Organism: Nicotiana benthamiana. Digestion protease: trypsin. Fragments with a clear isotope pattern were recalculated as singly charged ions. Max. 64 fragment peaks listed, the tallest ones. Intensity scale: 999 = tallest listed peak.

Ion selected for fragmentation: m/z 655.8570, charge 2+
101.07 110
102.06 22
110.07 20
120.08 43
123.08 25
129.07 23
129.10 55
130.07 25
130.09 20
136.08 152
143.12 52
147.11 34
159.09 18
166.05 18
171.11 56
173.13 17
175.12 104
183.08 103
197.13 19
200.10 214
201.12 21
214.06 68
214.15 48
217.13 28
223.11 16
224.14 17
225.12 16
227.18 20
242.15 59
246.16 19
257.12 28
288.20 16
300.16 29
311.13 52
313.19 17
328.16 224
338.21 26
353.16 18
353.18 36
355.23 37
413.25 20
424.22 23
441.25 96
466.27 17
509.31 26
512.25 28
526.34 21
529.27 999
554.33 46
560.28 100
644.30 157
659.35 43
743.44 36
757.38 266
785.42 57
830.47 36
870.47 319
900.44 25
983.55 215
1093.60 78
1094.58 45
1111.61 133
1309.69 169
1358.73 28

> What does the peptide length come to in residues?
Length: 11 residues.

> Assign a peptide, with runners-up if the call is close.
AQQLLLDPQER, 99%

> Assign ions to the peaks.
529.27 is y4, 870.47 is y7, 757.38 is y6, 328.16 is b3, 983.55 is y8, 200.10 is b2, 644.30 is y5, 1111.61 is y9, 101.07 is imm(Q), 175.12 is y1, 183.08 is b2-17, 441.25 is b4, 1093.60 is y9-18, 242.15 is int(QL), 311.13 is b3-17, 214.15 is int(QL-28), 554.33 is b5, 1094.58 is y9-17, 355.23 is int(QLL), 257.12 is int(QQ), 512.25 is y4-17, 424.22 is b4-17, 102.06 is imm(E), 526.34 is a5, 413.25 is a4, 227.18 is int(LL)

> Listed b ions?
b2, b3, b4 and b5.